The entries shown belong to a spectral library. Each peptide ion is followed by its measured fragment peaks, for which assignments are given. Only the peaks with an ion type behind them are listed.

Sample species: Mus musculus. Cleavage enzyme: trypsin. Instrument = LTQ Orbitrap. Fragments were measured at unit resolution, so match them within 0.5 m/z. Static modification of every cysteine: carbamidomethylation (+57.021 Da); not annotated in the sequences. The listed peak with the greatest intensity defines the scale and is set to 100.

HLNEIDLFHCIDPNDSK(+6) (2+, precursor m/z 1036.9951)
```text
494.19	4 "b4+"
548.17	12 "y5-H2O+"
566.27	69 "y5+"
567.35	11 "y5+ isotope"
607.26	4 "b5+"
681.09	11 "y6+"
722.25	19 "b6+"
723.31	6 "b6+ isotope"
818.34	4 "b7-NH3+"
835.24	8 "b7+"
836.35	4 "b7+ isotope"
912.10	21 "y15++"
917.49	75 "b15++"
954.28	12 "y8+"
982.33	18 "b8+"
983.41	9 "b8+ isotope"
1073.39	3 "y9-H2O+"
1091.28	16 "y9+"
1092.24	5 "y9+ isotope"
1119.45	9 "b9+"
1120.53	4 "b9+ isotope"
1238.42	9 "y10+"
1239.29	6 "y10+ isotope"
1261.45	4 "b10-H2O+"
1279.55	4 "b10+"
1351.47	22 "y11+"
1352.38	11 "y11+ isotope"
1392.38	13 "b11+"
1393.42	14 "b11+ isotope"
1466.38	8 "y12+"
1467.33	4 "y12+ isotope"
1489.44	7 "b12-H2O+"
1490.47	10 "b12-NH3+"
1507.49	100 "b12+"
1508.47	89 "b12+ isotope"
1708.53	4 "y14+"
1833.72	8 "b15+"
1834.71	10 "b15+ isotope"
```
Posterior probability: 0.99

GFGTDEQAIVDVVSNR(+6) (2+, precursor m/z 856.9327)
```text
382.22	52 "y3+"
481.30	31 "y4+"
580.46	18 "y5+"
695.27	50 "y6+"
717.10	29 "b7-H2O+"
788.23	15 "b8-H2O+"
794.50	100 "y7+"
848.13	12 "precursor-H2O++"
907.45	92 "y8+"
908.58	11 "y8+ isotope"
919.21	28 "b9+"
978.59	53 "y9+"
1106.55	15 "y10+"
1235.64	16 "y11+"
1331.76	14 "b13+"
1350.65	14 "y12+"
```
Posterior probability: 0.99

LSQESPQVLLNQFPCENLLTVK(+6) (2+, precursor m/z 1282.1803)
```text
752.09	4 "b7-H2O+"
851.25	6 "b8-H2O+"
869.25	11 "b8+"
982.24	13 "y8+ or b9+"
1009.82	21 "y17++"
1077.31	8 "b10-H2O+"
1078.52	14 "b10-NH3+"
1079.42	100 "y9+"
1080.37	23 "y9+ isotope"
1095.38	14 "b10+"
1096.38	7 "b10+ isotope"
1226.46	53 "y10+"
1227.60	14 "y10+ isotope"
1319.51	6 "b12-H2O+"
1337.28	25 "b12+ or y11-NH3+"
1354.55	7 "y11+"
1355.58	4 "y11+ isotope"
1466.48	10 "b13-H2O+"
1467.49	19 "b13-NH3+"
1468.50	45 "y12+"
1469.57	18 "y12+ isotope"
1484.44	31 "b13+"
1485.46	15 "b13+ isotope"
1581.43	31 "y13+"
1694.63	36 "y14+"
1695.64	16 "y14+ isotope"
1793.61	5 "y15+"
1870.45	4 "b16+"
```
Posterior probability: 0.99

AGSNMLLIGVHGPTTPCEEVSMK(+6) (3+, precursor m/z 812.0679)
```text
461.18	7 "b5+"
493.23	18 "y8++"
557.25	11 "b6-NH3+"
671.20	17 "y12++"
687.18	7 "b7+"
716.44	16 "b15-H2O++"
725.64	11 "b15++"
731.02	7 "y13-H2O++"
739.74	38 "y13++"
769.47	38 "y21+++"
789.81	34 "y14++"
800.22	88 "b8+"
874.29	85 "y16++"
930.88	100 "y17++"
956.41	6 "b10+"
978.71	11 "y18-H2O++"
985.35	39 "y8+"
987.40	95 "y18++"
1032.39	8 "b20++"
1052.96	23 "y19++"
1093.62	7 "b11+"
1110.03	13 "y20++"
1284.53	7 "y11+"
1341.51	11 "y12+"
```
Posterior probability: 0.99

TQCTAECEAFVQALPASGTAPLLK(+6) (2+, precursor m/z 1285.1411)
```text
705.30	3 "y7+"
792.38	3 "y8+"
942.28	8 "y10-H2O+"
960.39	100 "y10+"
961.43	15 "y10+ isotope"
1033.20	5 "b9-H2O+"
1051.27	5 "b9+"
1073.40	19 "y11+"
1074.44	4 "y11+ isotope"
1144.64	13 "y12+"
1145.56	3 "y12+ isotope"
1180.15	4 "b10-H2O+"
1198.20	7 "b10+"
1254.51	4 "y13-H2O+"
1255.49	24 "y13-NH3+"
1256.48	6 "y13-NH3+ isotope"
1272.55	3 "y13+"
1371.61	15 "y14+"
1372.52	5 "y14+ isotope"
1425.32	6 "b12+"
1426.28	2 "b12+ isotope"
1496.35	17 "b13+"
1497.45	5 "b13+ isotope"
1518.60	15 "y15+"
1589.60	3 "y16+"
1591.55	13 "b14-H2O+"
1592.39	11 "b14-H2O+ isotope"
1718.61	2 "y17+"
1878.79	3 "y18+"
1879.72	1 "y18+ isotope"
```
Posterior probability: 0.99